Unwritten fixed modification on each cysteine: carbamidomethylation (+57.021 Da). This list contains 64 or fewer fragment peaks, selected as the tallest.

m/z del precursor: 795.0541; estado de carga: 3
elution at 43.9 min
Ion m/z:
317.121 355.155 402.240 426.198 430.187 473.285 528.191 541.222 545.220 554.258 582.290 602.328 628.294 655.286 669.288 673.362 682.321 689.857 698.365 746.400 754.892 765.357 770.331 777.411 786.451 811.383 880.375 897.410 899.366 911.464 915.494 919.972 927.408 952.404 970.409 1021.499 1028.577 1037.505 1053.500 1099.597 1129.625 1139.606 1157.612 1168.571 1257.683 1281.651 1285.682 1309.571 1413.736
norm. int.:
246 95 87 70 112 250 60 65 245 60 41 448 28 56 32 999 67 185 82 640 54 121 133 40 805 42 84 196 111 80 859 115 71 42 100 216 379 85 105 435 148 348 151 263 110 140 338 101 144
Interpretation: NSDIDPQEAQQT[+27.9949]LEIAEANLR
Confidence in the match: 90%
Modified residues: formylation on T12
Explained intensity: 63%
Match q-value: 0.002
Species: Arabidopsis thaliana
Residues the ladder does not order: N1-I4, P6-Q7, N19-R21
Assigned peaks: {"y3": 402.24, "int PQEA": 426.20, "b4": 430.19, "y4": 473.29, "b5-NH3": 528.19, "b5": 545.22, "int PQEAQ": 554.26, "y5": 602.33, "y6": 673.36, "int PQEAQQ": 682.32, "y12-H2O 2+": 698.37, "b7": 770.33, "y7": 786.45, "b8": 899.37, "y16-NH3 2+": 911.46, "y8": 915.49, "y16 2+": 919.97, "b9-H2O": 952.40, "b9": 970.41, "y9": 1028.58, "y10-H2O": 1139.61, "y10": 1157.61, "y11": 1285.68, "y12": 1413.74}

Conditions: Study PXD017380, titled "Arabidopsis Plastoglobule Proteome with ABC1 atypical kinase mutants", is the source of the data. Species: Arabidopsis thaliana. Experimental condition: strain: Col-0; time: 2.5 weeks growth; medium: soil, 16 hour photoperiod. Digestion enzyme: trypsin. Run on Q Exactive.